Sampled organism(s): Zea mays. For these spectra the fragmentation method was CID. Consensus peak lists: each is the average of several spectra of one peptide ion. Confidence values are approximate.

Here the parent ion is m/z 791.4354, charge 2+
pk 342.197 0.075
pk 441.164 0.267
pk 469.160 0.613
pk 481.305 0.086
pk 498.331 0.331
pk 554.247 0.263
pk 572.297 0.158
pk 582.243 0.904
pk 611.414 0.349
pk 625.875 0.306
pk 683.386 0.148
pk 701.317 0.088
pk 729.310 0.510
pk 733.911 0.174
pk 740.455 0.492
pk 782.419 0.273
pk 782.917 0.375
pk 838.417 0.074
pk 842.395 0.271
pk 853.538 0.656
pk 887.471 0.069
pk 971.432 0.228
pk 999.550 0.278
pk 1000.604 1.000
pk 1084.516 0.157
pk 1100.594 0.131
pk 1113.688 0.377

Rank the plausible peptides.
DTDHLFLELPLLR
How sure: very high

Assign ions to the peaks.
498.331 = y4, 611.414 = y5, 740.455 = y6, 853.538 = y7, 1000.604 = y8, 1113.688 = y9, 625.875 = y10++, 683.386 = y11++, 733.911 = y12++, 469.160 = b4, 582.243 = b5, 729.310 = b6, 842.395 = b7, 971.432 = b8, 1084.516 = b9, 481.305 = y4-NH3, 441.164 = a4, 554.247 = a5, 701.317 = a6, 782.419 = precursor-H2O++, 782.917 = precursor-NH3++

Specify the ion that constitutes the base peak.
The peak at m/z 1000.604 is the ion y8, which here means the last 8 residues (FLELPLLR), charge 1+.